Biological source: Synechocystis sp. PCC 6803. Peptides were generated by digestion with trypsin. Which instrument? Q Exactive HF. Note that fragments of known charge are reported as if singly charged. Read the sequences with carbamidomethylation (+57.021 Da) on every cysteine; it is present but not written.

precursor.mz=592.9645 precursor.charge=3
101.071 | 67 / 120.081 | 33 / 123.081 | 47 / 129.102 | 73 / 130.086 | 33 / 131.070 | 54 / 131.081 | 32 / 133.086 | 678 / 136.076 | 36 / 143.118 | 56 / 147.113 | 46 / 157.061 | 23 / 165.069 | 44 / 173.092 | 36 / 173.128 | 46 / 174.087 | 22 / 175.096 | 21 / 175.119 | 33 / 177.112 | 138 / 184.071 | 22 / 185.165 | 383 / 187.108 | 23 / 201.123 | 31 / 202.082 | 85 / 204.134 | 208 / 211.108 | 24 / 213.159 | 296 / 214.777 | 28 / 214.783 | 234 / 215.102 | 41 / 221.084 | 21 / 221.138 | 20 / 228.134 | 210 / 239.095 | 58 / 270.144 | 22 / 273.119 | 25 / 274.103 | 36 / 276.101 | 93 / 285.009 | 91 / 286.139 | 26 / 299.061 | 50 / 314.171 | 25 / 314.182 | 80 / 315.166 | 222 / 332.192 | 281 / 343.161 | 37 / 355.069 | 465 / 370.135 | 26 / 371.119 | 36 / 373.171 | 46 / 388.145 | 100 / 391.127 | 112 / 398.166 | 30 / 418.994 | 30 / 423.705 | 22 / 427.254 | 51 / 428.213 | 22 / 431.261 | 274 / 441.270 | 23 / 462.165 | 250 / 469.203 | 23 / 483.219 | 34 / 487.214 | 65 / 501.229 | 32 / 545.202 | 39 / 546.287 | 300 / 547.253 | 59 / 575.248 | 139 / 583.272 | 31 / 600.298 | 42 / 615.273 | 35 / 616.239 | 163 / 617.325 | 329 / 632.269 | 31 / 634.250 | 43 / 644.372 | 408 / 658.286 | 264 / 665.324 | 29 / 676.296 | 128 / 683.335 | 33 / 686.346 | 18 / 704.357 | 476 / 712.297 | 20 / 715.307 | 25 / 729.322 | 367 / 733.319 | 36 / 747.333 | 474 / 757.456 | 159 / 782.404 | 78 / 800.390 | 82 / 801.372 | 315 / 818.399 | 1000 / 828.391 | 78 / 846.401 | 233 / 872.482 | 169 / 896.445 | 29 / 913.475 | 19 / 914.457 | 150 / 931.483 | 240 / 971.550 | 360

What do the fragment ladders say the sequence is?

For precursor m/z 592.9645 and charge 3+: neutral mass 1775.872 Da.

y ions read from the C-terminal end; the starting point is water plus a proton (19.018):
y1 147.113: +128.095 = K
y2 204.134: +57.021 = G
y3 332.192: +128.058 = Q
y4 431.261: +99.069 = V
y5 546.287: +115.026 = D
y6 617.325: +71.038 = A
y7 704.357: +87.032 = S
y8 818.399: +114.042 = N
y9 931.483: +113.084 = L/I
Between the last y ion and the whole peptide (MH+): 845.40 = an unassigned stretch

Starting from a proton (1.007), the b series reads from the N-terminus:
b2 276.101: +275.094 = possibly M(+15.99) + Q
b3 391.127: +115.026 = D
b4 462.165: +71.038 = A
b5 575.248: +113.083 = L/I
b6 676.296: +101.048 = T
b7 747.333: +71.037 = A
b8 846.401: +99.068 = V

Sequence with mass gaps: <275.094>DALTAVLNSADVQGK. L is written for L/I.

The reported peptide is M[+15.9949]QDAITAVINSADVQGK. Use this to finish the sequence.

- M[+15.9949]Q: calculated 275.094, observed 275.094
Whole peptide: calculated 1775.872 Da, measured 1775.872.

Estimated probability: 99%
Annotated peaks: y8 at 818.399, y7 at 704.357, b7 at 747.333, internal VI-CO at 185.165, b7-H2O at 729.322, y6 at 617.325, y8-NH3 at 801.372, y5 at 546.287, internal VI at 213.159, y3 at 332.192, y4 at 431.261, b6-H2O at 658.286, b4 at 462.165, y9 at 931.483, b8 at 846.401, y3-NH3 at 315.166, internal IN at 228.134, y2 at 204.134, y9-NH3 at 914.457, b5 at 575.248, b6 at 676.296, b3 at 391.127, internal NSAD at 388.145, b2 at 276.101, internal NS at 202.082, y8-H2O at 800.390, y3-H2O at 314.182, b8-CH4SO at 782.404, b8-H2O at 828.391, y1-H2O at 129.102, immonium Q at 101.071, a5 at 547.253, internal SADV at 373.171, y1 at 147.113, y6-NH3 at 600.298, internal DV at 215.102, internal DVQ at 343.161, internal TA at 173.092, internal SAD at 274.103, y1-NH3 at 130.086, b7-CH4SO at 683.335, b4-CH4SO at 398.166, internal ADV at 286.139, internal NSA at 273.119, y2-NH3 at 187.108, internal QDAI at 428.213, internal NS-H2O at 184.071, internal NS-CO at 174.087, y9-H2O at 913.475, y7-H2O at 686.346